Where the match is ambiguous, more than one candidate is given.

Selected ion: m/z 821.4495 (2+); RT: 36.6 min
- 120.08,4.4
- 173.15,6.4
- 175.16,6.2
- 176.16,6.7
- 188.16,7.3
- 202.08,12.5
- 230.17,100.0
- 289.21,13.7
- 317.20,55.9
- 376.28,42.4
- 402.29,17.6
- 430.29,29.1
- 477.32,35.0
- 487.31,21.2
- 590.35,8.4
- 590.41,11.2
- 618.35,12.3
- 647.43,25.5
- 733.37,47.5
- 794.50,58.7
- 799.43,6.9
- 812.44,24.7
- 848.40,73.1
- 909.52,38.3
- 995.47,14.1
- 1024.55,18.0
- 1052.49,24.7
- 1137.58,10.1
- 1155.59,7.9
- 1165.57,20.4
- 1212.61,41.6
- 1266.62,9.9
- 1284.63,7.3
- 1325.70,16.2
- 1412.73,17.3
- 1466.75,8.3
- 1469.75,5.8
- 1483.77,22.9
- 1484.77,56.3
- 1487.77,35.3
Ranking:
* [TMT6plex]-SIGMDDFGLTK[TMT6plex]: 0.99
Calculated mass: 1640.8849 Da
Share of listed intensity explained: 80%
Cleavages seen: 10 of 10
Neutral mass: 1640.884 Da
What each peak is: 120.08 = Imm-F; 230.17 = tag ion; 289.21 = a1; 317.20 = b1; 376.28 = y1; 402.29 = a2; 430.29 = b2; 477.32 = y2; 487.31 = b3; 590.35 = a4; 590.41 = y3; 618.35 = b4; 647.43 = y4; 733.37 = b5; 794.50 = y5; 812.44 = p-H2O²⁺; 848.40 = b6; 909.52 = y6; 995.47 = b7; 1024.55 = y7; 1052.49 = b8; 1137.58 = y8-H2O; 1155.59 = y8; 1165.57 = b9; 1212.61 = y9; 1266.62 = b10; 1325.70 = y10

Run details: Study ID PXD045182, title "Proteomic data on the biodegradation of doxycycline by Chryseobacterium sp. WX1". The biological source of the sample is Chryseobacterium sp. P567. Recorded for this sample: strain: WX1; material: cells; time: 24 h; medium: doxycycline degradation medium. enzyme=trypsin. Acquisition: HCD on Orbitrap Exploris 480.